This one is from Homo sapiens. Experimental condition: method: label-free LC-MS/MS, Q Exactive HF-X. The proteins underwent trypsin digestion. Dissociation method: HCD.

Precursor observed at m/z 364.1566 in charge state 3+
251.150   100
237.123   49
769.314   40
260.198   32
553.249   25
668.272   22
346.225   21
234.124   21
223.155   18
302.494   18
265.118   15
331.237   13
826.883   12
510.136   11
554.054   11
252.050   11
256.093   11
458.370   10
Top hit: GTYTDC[+119.0041]AIK
P(correct): 90%
PTMs: cysteinylation on C6
Formula: C44H71N11O17S2
Calculated mass: 1089.4471 Da
Precursor error: +0.8 ppm
Cleavages seen: 5 of 8
Protein's organism: Homo sapiens
Measured neutral mass: 1089.448 Da
Residues whose order the peaks leave open: G1-Y3, I8-K9
Peaks accounted for: [(260.20, "y2"), (331.24, "y3"), (553.25, "y4"), (668.27, "y5"), (769.31, "y6"), (510.14, "internal TDC[+119.0041]A")]